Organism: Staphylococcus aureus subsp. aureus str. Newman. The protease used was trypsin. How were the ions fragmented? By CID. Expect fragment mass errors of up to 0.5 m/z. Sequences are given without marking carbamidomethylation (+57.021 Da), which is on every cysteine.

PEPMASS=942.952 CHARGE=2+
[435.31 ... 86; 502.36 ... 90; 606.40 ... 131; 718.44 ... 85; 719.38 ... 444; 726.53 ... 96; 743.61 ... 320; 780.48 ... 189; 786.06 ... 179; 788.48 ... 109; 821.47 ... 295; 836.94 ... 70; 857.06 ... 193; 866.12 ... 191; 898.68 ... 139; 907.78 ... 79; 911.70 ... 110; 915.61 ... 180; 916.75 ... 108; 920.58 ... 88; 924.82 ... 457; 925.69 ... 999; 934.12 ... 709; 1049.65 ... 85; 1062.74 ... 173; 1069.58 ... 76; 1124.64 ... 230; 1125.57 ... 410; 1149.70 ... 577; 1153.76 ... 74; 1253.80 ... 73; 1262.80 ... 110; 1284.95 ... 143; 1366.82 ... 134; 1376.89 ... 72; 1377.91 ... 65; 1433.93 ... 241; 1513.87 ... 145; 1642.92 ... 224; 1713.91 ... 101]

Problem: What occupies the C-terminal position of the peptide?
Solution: It is lysine (K).

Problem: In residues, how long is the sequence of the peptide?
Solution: It has 17 residues.

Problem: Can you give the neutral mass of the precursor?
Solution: The neutral mass is 1883.889 Da, from (m/z − 1.00728) × 2.

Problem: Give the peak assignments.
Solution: {"y4": 502.36, "y6": 743.61, "y8": 915.61, "y9": 1062.74, "y10": 1149.70, "y11": 1262.80, "y12": 1376.89, "y13": 1433.93, "y14++": 786.06, "b16++": 866.12, "y6-NH3": 726.53, "y8-NH3": 898.68, "b4-NH3": 435.31, "b6-NH3": 606.40, "b7-H2O": 718.44, "b7-NH3": 719.38, "b11-H2O": 1124.64, "b11-NH3": 1125.57, "b12-NH3": 1253.80, "b13-NH3": 1366.82, "b14-NH3": 1513.87, "b15-NH3": 1642.92, "b16-NH3": 1713.91, "p-H2O++": 934.12, "y8 isotope": 916.75, "y12 isotope": 1377.91}

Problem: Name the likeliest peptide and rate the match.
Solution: {"QGEHGNISFGDQLFEAK(+8)": "99%"}

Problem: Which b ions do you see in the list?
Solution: b16.

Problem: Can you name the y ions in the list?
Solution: y4, y6, y8, y9, y10, y11, y12, y13 and y14.